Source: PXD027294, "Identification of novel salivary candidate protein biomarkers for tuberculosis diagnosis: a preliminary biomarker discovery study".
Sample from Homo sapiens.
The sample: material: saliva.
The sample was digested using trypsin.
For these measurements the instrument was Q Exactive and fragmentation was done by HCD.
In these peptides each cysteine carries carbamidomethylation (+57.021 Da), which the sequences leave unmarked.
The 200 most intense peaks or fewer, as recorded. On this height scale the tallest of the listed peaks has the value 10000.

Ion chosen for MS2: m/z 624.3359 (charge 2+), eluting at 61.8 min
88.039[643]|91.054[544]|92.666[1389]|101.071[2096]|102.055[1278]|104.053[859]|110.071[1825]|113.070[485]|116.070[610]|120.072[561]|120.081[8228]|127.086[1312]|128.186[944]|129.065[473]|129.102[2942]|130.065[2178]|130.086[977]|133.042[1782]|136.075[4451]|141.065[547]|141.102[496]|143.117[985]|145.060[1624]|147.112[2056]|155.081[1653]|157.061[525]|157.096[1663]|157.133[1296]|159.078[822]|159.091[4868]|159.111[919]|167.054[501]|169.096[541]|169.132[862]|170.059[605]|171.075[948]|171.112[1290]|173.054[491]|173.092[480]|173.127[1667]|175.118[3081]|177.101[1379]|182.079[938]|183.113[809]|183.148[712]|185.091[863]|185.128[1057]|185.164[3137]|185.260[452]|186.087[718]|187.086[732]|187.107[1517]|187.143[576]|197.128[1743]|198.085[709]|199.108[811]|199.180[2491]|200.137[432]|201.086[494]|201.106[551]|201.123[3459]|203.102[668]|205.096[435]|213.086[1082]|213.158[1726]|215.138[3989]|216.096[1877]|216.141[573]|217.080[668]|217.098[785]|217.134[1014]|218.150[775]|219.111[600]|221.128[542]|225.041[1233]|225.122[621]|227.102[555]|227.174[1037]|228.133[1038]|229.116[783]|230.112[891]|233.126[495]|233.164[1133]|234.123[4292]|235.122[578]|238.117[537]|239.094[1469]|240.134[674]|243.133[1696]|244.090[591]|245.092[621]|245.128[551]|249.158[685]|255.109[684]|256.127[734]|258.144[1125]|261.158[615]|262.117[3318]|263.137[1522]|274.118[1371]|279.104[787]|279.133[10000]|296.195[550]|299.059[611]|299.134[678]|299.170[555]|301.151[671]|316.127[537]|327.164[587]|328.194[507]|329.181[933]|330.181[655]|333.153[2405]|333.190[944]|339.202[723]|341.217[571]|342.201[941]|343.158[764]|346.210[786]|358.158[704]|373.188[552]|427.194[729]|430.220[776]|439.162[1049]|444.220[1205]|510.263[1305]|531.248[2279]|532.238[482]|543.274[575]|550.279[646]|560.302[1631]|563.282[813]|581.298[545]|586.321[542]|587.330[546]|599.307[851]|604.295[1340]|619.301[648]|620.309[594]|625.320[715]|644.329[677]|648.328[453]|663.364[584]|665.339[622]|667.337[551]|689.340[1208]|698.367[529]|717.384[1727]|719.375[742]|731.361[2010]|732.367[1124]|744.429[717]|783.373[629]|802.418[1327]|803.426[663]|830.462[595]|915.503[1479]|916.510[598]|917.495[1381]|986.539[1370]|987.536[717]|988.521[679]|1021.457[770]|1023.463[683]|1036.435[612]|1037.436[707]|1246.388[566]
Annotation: 147.112 (y1 +K) | 218.150 (y2 +A) | 346.210 (y3 +Q) | 560.302 (y5 +DV) | 689.340 (y6 +E) | 802.418 (y7 +L) | 915.503 (y8 +L) | 986.539 (y9 +A) | 262.117 (b2 +NF) | 333.153 (b3 +A) | 129.102 (y1-H2O) | 130.086 (y1-NH3) | 200.137 (y2-H2O) | 201.123 (y2-NH3) | 328.194 (y3-H2O) | 329.181 (y3-NH3) | 543.274 (y5-NH3) | 245.092 (b2-NH3) | 316.127 (b3-NH3) | 234.123 (a2) | 299.170 (int. VQA) | 343.158 (int. DVQ) | 358.158 (int. LED) | 88.039 (imm. D) | 101.071 (imm. Q) | 102.055 (imm. E) | 120.081 (imm. F) | 803.426 (y7 isotope) | 916.510 (y8 isotope) | 987.536 (y9 isotope)
Suggested sequence: NFALLEDVQAK
Assignment confidence: firm
Modifications: none; Calculated mass: 1246.6558 Da; Matched intensity: 25%; Backbone bonds with an ion: 8 of 10; From protein: Serpin B4 (SERPINB4, P48594); Position in protein: 220-230; Taxon: Homo sapiens; Precursor neutral mass: 1246.657 Da; Termini: one end was not made by the enzyme